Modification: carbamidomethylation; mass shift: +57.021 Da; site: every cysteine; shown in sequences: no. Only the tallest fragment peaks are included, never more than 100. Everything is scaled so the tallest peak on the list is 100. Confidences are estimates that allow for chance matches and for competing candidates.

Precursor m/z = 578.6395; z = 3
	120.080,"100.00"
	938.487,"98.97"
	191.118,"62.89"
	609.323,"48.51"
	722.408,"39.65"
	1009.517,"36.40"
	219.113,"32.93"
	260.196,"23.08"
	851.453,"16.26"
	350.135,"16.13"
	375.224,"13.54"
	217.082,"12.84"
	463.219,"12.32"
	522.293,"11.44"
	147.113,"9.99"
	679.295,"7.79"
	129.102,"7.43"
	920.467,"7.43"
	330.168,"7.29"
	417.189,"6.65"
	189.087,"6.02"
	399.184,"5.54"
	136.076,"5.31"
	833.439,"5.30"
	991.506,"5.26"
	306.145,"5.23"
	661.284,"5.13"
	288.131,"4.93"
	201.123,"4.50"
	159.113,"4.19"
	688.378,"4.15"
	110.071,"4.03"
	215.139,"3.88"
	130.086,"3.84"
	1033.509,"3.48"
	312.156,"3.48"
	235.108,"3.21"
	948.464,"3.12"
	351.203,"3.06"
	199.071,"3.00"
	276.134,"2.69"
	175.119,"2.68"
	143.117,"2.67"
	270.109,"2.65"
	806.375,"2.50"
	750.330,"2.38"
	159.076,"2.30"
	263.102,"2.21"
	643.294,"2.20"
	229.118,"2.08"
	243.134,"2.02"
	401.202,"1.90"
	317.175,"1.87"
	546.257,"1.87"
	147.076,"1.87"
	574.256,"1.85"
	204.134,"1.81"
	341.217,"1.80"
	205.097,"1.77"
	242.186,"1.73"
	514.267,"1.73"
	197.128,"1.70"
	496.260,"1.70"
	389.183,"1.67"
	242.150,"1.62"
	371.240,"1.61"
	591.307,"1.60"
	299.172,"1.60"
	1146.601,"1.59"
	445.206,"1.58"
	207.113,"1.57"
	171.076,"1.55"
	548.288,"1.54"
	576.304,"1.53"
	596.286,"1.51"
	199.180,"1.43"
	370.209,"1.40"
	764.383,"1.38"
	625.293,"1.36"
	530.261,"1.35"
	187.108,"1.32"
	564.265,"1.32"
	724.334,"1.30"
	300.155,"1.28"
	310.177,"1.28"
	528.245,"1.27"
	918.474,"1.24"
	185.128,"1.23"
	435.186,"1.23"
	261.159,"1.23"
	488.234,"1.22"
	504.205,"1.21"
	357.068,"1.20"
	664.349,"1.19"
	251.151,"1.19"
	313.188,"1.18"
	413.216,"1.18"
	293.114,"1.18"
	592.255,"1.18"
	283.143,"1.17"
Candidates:
#1 AFGLQAIDMVHIQYK: 99%
Formula: C80H124N20O21S
Monoisotopic mass: 1732.8971 Da
Explained intensity: 39%
Marked peaks:
120.080,imm F
191.118,a_2
609.323,y_10^2
219.113,b_2
147.113,y_1
129.102,y_1-H2O
136.076,imm Y
688.378,y_5
110.071,imm H
130.086,y_1-NH3
1033.509,y_8
276.134,b_3
147.076,y_2-NH3^2
299.172,internal-GLQ
1146.601,y_9
370.209,internal-GLQA
300.155,internal-AID
310.177,y_2
918.474,y_7
664.349,y_11-H2O^2
313.188,internal-LQA
Likely co-fragmented peptide: FASEISFDLK (2+, m/z 578.80): y_2 260.196, b_3 306.145, y_3 375.224, b_4 435.186, y_4 522.293, y_6 722.408, y_7 851.453, y_8 938.487, y_9 1009.517

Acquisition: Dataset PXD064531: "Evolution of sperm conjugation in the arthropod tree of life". The sample: organism: Cuerna striata; material: spermatostyles (pooled from several males); extract: SDS-PAGE gel slice, in-gel tryptic digest; fraction: gel slice 4. Protease: trypsin. Which instrument? Orbitrap Fusion Lumos.